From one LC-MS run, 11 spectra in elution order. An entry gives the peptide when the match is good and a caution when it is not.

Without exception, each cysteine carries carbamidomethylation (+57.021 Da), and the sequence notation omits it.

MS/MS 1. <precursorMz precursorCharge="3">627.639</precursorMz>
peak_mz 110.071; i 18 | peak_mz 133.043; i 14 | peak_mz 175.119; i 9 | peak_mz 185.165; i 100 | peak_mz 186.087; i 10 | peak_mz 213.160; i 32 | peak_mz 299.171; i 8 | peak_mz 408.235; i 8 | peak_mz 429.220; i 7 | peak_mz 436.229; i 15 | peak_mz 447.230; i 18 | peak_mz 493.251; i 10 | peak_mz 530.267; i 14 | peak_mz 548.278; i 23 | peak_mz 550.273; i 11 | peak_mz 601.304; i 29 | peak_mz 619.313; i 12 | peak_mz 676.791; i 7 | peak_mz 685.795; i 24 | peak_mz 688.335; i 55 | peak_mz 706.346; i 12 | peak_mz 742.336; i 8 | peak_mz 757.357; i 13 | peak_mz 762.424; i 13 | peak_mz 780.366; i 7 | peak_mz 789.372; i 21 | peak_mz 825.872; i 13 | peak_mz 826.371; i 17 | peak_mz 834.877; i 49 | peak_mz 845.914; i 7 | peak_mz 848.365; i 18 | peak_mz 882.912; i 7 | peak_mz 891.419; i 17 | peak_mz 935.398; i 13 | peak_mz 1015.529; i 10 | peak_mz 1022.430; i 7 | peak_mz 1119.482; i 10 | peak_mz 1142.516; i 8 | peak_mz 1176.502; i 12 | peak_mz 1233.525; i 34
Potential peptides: none found

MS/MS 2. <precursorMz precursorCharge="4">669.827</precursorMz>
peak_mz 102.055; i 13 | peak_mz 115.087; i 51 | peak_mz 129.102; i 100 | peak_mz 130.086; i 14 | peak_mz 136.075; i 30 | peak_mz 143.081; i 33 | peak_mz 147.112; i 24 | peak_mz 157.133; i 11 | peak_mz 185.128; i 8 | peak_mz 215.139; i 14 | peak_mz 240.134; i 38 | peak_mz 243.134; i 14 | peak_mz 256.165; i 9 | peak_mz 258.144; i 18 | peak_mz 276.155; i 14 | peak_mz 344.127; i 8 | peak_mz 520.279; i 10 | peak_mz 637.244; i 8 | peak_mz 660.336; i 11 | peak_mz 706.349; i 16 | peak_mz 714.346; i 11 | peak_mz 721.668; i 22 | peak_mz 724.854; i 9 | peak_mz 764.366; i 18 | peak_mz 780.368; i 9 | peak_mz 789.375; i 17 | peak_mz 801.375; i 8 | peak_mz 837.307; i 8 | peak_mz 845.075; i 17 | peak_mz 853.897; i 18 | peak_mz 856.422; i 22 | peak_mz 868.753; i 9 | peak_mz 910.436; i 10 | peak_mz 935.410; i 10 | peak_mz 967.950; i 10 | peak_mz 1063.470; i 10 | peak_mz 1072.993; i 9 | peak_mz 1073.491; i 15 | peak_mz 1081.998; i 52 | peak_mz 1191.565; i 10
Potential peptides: {"AALEKPMDLEEEKKQNDGEMLEK isolated at M+1": "almost certain"}
Calculated mass: 2674.2830 Da
Explained intensity: 86%
Backbone bonds with an ion: 18 of 22
Marked peaks:
147.112 → y1
276.155 → y2
520.279 → y4
706.349 → y6
935.410 → y8
1063.470 → y9
1191.565 → y10
660.336 → y11++
724.854 → y12++
789.375 → y13++
853.897 → y14++
910.436 → y15++
967.950 → y16++
1081.998 → y18++
721.668 → y18+++
764.366 → y19+++
845.075 → y21+++
868.753 → y22+++
143.081 → b2
256.165 → b3
856.422 → b8
129.102 → y1-H2O
130.086 → y1-NH3
258.144 → y2-H2O
780.368 → y13-H2O++
1072.993 → y18-H2O++
1073.491 → y18-NH3++
115.087 → a2
157.133 → int AL-CO
185.128 → int AL
215.139 → int LE-CO
243.134 → int LE
344.127 → int PMD
102.055 → Imm-E

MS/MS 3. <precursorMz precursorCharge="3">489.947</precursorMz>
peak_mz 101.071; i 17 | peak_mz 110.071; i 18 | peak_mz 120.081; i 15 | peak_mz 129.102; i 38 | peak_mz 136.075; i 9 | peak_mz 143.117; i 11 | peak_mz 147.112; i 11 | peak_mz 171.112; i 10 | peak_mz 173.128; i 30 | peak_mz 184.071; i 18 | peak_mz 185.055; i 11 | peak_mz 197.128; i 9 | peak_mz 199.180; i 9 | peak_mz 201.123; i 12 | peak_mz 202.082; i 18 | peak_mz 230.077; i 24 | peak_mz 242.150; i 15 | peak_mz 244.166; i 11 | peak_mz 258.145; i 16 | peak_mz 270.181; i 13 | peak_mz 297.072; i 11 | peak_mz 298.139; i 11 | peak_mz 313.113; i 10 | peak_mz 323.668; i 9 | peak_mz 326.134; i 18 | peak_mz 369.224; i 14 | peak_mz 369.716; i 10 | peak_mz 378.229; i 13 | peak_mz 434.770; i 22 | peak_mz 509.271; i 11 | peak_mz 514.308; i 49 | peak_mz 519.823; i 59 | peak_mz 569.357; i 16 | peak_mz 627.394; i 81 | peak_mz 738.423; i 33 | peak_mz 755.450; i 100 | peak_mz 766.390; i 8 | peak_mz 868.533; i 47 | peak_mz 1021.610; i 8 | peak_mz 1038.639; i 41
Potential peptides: {"NN[+0.9840]TVGLIQLNRPK": "about even", "N[+0.9840]NTVGLIQLNRPK": "less likely"}
Marked peaks (first sequence):
147.112 → y1
244.166 → y2
514.308 → y4
627.394 → y5
755.450 → y6
378.229 → y6++
868.533 → y7
434.770 → y7++
1038.639 → y9
519.823 → y9++
569.357 → y10++
230.077 → b2
129.102 → y1-H2O
738.423 → y6-NH3
369.716 → y6-NH3++
1021.610 → y9-NH3
313.113 → b3-H2O
202.082 → a2
143.117 → int GL-CO
171.112 → int GL
173.128 → int TV-CO
201.123 → int TV
242.150 → int IQ
258.145 → int TVG
270.181 → int VGL
101.071 → Imm-Q

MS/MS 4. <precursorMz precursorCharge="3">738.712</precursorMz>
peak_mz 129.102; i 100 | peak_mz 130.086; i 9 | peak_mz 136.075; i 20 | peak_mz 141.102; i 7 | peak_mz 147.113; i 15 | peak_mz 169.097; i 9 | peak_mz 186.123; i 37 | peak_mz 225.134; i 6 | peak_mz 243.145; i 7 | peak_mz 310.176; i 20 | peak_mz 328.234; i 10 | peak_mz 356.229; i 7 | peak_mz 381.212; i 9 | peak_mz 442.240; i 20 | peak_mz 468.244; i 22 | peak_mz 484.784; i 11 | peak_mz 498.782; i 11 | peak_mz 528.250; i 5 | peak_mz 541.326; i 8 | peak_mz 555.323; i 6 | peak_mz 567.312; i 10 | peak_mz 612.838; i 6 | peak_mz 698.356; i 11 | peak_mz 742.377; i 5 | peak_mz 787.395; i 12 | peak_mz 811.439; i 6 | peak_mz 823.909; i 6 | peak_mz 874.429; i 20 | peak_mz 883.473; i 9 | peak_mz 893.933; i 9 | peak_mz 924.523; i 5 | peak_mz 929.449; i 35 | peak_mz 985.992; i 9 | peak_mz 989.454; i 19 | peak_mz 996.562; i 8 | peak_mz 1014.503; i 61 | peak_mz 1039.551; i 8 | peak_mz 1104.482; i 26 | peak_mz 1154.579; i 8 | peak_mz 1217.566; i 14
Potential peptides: {"GKGIAGRQDILDDSGYVSAYK isolated at M+1": "almost certain"}
Calculated mass: 2212.1124 Da
Explained intensity: 89%
Backbone bonds with an ion: 16 of 20
Marked peaks:
147.113 → y1
310.176 → y2
381.212 → y3
468.244 → y4
567.312 → y5
787.395 → y7
874.429 → y8
989.454 → y9
1104.482 → y10
1217.566 → y11
893.933 → y16++
929.449 → y17++
985.992 → y18++
1014.503 → y19++
186.123 → b2
243.145 → b3
356.229 → b4
883.473 → b9
442.240 → b9++
996.562 → b10
498.782 → b10++
555.323 → b11++
612.838 → b12++
742.377 → b15++
823.909 → b16++
129.102 → y1-H2O
130.086 → y1-NH3
169.097 → b2-NH3
225.134 → b3-H2O
328.234 → a4
136.075 → Imm-Y

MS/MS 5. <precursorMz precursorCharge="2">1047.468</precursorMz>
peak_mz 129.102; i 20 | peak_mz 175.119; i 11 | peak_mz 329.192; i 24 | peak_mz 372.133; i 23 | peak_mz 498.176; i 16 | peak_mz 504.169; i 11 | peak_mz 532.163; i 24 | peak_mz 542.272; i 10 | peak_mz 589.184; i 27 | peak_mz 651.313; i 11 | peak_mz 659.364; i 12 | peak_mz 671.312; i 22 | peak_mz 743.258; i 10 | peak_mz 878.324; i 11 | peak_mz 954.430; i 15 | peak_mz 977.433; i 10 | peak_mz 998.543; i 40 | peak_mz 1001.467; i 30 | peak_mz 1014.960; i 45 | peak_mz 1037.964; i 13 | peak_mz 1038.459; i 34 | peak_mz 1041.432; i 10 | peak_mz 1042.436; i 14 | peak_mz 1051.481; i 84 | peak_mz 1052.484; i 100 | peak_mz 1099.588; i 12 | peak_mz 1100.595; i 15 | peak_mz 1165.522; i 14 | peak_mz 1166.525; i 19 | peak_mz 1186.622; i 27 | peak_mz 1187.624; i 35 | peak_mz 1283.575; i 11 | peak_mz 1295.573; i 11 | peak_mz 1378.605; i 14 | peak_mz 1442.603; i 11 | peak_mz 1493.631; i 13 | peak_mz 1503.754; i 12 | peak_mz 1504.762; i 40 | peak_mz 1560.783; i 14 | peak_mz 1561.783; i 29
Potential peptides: {"KMLYDM[+15.9949]ENPPADEYFGR isolated at M+2": "highly likely"}
Calculated mass: 2090.9078 Da
Explained intensity: 35%
Backbone bonds with an ion: 7 of 16
Marked peaks:
175.119 → y1
542.272 → y4
671.312 → y5
954.430 → y8
1051.481 → y9
1165.522 → y10
651.313 → b5
1041.432 → b8
977.433 → b8-CH4SO
1042.436 → b8 iso1
1052.484 → y9 iso1
1166.525 → y10 iso1

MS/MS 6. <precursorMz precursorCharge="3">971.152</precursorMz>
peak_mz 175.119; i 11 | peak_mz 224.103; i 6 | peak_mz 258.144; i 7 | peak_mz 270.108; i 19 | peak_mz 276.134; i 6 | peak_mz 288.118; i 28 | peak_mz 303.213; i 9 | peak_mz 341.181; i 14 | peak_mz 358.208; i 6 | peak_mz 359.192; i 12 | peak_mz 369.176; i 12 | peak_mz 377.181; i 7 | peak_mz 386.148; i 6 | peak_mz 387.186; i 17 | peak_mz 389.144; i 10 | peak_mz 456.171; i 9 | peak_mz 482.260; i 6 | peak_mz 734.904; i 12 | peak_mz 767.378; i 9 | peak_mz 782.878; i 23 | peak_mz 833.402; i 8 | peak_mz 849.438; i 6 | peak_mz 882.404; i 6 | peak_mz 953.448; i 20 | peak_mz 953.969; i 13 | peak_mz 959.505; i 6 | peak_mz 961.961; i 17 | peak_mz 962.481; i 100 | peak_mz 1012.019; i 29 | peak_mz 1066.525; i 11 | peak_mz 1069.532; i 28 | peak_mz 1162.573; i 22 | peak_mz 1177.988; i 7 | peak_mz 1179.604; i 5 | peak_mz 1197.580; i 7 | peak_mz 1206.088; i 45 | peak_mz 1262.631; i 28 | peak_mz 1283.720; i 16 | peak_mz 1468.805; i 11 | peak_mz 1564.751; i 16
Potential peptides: {"ESAVLSWDVPENDGGAPVKNYHIEKR isolated at M+1": "almost certain"}
Calculated mass: 2909.4308 Da
Explained intensity: 75%
Backbone bonds with an ion: 13 of 25
Marked peaks:
175.119 → y1
303.213 → y2
959.505 → y7
1283.720 → y10
1468.805 → y13
734.904 → y13++
849.438 → y15++
962.481 → y17++
1012.019 → y18++
1069.532 → y19++
1162.573 → y20++
1206.088 → y21++
1262.631 → y22++
288.118 → b3
387.186 → b4
953.969 → y17-NH3++
1197.580 → y21-NH3++
270.108 → b3-H2O
369.176 → b4-H2O
482.260 → b5-H2O
1066.525 → b10-H2O
359.192 → a4
258.144 → int EK
389.144 → int SWD
456.171 → int PEND

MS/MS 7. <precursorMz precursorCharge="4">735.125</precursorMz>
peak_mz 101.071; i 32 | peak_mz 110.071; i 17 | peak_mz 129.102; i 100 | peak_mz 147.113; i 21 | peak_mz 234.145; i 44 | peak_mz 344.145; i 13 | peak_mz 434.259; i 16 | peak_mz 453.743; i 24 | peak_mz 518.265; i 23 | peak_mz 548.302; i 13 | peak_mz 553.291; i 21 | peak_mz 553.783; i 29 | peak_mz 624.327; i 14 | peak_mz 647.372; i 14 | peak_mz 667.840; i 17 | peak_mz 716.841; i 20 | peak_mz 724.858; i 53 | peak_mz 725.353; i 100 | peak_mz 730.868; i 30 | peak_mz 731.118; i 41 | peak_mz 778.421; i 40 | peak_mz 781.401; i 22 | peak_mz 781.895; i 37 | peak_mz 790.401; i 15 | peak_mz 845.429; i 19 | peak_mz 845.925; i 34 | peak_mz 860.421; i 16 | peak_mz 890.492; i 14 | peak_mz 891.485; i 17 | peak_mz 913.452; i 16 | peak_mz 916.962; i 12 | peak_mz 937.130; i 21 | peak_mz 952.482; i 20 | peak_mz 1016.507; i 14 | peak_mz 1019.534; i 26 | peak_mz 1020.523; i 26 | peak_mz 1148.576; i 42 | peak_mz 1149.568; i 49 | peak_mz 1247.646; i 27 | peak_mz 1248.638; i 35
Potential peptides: {"KALQEAHQQALDDLQ[+0.9840]VEEDKVNSLSK": "more likely than not", "KALQEAHQQ[+0.9840]ALDDLQVEEDKVNSLSK": "less likely"}
Marked peaks (first sequence):
147.113 → y1
234.145 → y2
434.259 → y4
548.302 → y5
647.372 → y6
890.492 → y8
1019.534 → y9
1148.576 → y10
1247.646 → y11
624.327 → y11++
860.421 → y15++
916.962 → y16++
952.482 → y17++
1016.507 → y18++
913.452 → y24+++
937.130 → y25+++
778.421 → b7
453.743 → b8++
553.291 → b10++
724.858 → b13++
781.401 → b14++
845.925 → b15++
129.102 → y1-H2O
730.868 → p-NH3++++
344.145 → int LDD
101.071 → Imm-Q
110.071 → Imm-H
731.118 → p-NH3++++ iso1

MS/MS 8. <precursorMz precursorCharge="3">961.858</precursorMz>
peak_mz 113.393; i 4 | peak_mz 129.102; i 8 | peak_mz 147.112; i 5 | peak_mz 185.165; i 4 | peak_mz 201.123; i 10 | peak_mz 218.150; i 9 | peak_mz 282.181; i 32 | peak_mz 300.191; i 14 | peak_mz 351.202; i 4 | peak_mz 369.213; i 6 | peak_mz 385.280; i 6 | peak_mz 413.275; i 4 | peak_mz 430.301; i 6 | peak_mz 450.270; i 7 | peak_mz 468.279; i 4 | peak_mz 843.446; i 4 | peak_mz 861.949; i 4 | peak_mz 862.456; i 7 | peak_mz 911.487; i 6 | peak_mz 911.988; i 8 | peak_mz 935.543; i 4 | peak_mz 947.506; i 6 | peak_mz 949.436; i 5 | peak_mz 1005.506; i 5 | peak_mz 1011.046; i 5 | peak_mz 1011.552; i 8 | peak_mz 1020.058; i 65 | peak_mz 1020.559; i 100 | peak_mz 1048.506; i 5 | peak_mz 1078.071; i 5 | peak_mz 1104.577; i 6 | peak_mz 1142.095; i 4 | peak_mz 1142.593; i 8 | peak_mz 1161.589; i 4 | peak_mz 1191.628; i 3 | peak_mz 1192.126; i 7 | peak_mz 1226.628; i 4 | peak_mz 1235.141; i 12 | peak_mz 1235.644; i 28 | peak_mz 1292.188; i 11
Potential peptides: {"LSVISVEDPPQRTAGVKVETTEDLVAK isolated at M+2": "highly likely"}
Calculated mass: 2880.5444 Da
Explained intensity: 79%
Backbone bonds with an ion: 11 of 26
Marked peaks:
147.112 → y1
218.150 → y2
430.301 → y4
1005.506 → y9
1104.577 → y10
1020.058 → y19++
1142.095 → y21++
1191.628 → y22++
1235.141 → y23++
201.123 → b2
300.191 → b3
413.275 → b4
843.446 → b8
1226.628 → b23++
129.102 → y1-H2O
1011.046 → y19-H2O++
1011.552 → y19-NH3++
282.181 → b3-H2O
385.280 → a4
1020.559 → y19++ iso1
1142.593 → y21++ iso1
1192.126 → y22++ iso1
1235.644 → y23++ iso1

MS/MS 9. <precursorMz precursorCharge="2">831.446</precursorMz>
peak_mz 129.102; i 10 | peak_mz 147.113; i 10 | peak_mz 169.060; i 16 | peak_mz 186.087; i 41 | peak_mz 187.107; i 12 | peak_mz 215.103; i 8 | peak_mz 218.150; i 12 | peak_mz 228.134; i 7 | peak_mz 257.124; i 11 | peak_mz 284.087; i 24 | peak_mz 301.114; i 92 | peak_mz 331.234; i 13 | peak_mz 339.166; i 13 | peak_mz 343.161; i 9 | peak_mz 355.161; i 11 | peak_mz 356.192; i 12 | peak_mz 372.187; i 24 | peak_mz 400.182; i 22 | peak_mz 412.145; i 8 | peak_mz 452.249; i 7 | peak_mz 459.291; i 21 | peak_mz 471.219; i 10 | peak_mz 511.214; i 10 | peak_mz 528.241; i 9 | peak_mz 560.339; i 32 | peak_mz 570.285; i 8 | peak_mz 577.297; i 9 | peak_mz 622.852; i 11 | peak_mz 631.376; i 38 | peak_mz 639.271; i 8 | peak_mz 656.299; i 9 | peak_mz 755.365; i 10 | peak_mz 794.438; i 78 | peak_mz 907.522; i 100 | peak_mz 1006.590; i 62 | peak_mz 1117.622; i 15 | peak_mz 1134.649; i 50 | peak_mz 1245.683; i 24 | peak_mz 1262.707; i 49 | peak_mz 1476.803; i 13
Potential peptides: {"GQN[+0.9840]VQQVIYATGALAK": "almost certain"}
Calculated mass: 1660.8784 Da
Explained intensity: 94%
Backbone bonds with an ion: 13 of 15
Marked peaks:
147.113 → y1
218.150 → y2
331.234 → y3
459.291 → y5
560.339 → y6
631.376 → y7
794.438 → y8
907.522 → y9
1006.590 → y10
1134.649 → y11
1262.707 → y12
1476.803 → y14
186.087 → b2
301.114 → b3
400.182 → b4
528.241 → b5
656.299 → b6
755.365 → b7
129.102 → y1-H2O
1117.622 → y11-NH3
1245.683 → y12-NH3
622.852 → y12-H2O++
169.060 → b2-NH3
284.087 → b3-NH3
511.214 → b5-NH3
639.271 → b6-NH3
372.187 → a4
187.107 → int N[+0.9840]V-CO
215.103 → int N[+0.9840]V
228.134 → int VQ
257.124 → int QQ
343.161 → int QN[+0.9840]V
356.192 → int VQQ
471.219 → int QN[+0.9840]VQ

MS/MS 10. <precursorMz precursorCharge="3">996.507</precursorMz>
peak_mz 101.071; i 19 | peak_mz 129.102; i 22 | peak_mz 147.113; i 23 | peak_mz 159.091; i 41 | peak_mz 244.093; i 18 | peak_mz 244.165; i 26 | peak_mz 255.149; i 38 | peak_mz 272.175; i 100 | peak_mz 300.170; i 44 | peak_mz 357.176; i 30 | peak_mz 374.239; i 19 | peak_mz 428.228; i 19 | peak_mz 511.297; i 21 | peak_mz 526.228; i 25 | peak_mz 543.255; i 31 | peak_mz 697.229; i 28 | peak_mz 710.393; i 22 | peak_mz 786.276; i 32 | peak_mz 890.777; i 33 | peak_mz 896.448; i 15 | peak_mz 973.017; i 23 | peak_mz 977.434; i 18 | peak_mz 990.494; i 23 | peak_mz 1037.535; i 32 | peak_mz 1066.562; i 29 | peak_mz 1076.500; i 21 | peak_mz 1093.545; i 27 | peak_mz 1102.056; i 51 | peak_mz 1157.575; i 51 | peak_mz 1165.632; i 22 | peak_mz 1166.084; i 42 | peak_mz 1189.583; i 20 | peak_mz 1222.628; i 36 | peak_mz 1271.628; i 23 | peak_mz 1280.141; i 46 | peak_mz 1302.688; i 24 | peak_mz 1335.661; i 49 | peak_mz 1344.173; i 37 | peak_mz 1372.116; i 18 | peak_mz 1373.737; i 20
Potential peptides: {"WLQDLQEENESLKAHVQEVAQHNLK isolated at M+1": "almost certain"}
Calculated mass: 2985.4944 Da
Explained intensity: 81%
Backbone bonds with an ion: 15 of 24
Marked peaks:
147.113 → y1
374.239 → y3
511.297 → y4
710.393 → y6
1066.562 → y9
1165.632 → y10
1302.688 → y11
1373.737 → y12
973.017 → y17++
1037.535 → y18++
1102.056 → y19++
1166.084 → y20++
1222.628 → y21++
1280.141 → y22++
1344.173 → y23++
896.448 → y23+++
300.170 → b2
428.228 → b3
543.255 → b4
129.102 → y1-H2O
1093.545 → y19-NH3++
1157.575 → y20-NH3++
1271.628 → y22-NH3++
1335.661 → y23-NH3++
526.228 → b4-NH3
272.175 → a2
990.494 → p-NH3+++
244.093 → int QD
357.176 → int LQD
101.071 → Imm-Q
159.091 → Imm-W

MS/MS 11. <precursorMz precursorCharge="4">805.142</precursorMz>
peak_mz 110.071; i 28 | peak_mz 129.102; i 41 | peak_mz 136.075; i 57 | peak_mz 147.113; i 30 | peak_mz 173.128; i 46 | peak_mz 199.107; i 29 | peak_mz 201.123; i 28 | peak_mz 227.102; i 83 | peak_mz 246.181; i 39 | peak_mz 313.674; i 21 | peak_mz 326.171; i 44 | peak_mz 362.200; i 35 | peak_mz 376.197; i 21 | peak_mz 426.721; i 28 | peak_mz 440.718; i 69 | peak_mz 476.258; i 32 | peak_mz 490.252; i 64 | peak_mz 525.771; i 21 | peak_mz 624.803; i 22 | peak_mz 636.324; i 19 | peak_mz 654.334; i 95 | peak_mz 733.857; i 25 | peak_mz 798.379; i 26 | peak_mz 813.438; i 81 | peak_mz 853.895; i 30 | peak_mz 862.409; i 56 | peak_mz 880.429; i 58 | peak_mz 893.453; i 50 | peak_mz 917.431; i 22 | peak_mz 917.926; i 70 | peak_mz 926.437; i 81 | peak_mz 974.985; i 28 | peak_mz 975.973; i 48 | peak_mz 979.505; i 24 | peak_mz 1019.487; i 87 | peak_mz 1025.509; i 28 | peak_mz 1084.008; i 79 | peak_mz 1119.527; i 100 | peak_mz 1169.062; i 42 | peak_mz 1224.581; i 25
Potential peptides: {"HKGSPFPEVAESVQQELESYRAQEDEVK isolated at M+1": "almost certain"}
Calculated mass: 3215.5371 Da
Explained intensity: 79%
Backbone bonds with an ion: 15 of 27
Marked peaks:
147.113 → y1
246.181 → y2
490.252 → y4
1224.581 → y10
733.857 → y12++
798.379 → y13++
862.409 → y14++
926.437 → y15++
975.973 → y16++
1019.487 → y17++
1084.008 → y18++
1119.527 → y19++
1169.062 → y20++
654.334 → b6
376.197 → b7++
880.429 → b8
440.718 → b8++
979.505 → b9
525.771 → b10++
129.102 → y1-H2O
853.895 → y14-NH3++
917.431 → y15-H2O++
917.926 → y15-NH3++
636.324 → b6-H2O
624.803 → b12-H2O++
199.107 → int PE-CO
227.102 → int PE
326.171 → int PEV
110.071 → Imm-H
136.075 → Imm-Y

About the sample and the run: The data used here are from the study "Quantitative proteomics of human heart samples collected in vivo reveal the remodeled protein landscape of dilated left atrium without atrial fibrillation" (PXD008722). The sample comes from Homo sapiens. Sample details: material: right atrium biopsy; clinical group: mitral valve regurgitation; fraction: 11. Digestion protease: trypsin. The spectra come from Q Exactive, and fragmentation was by HCD.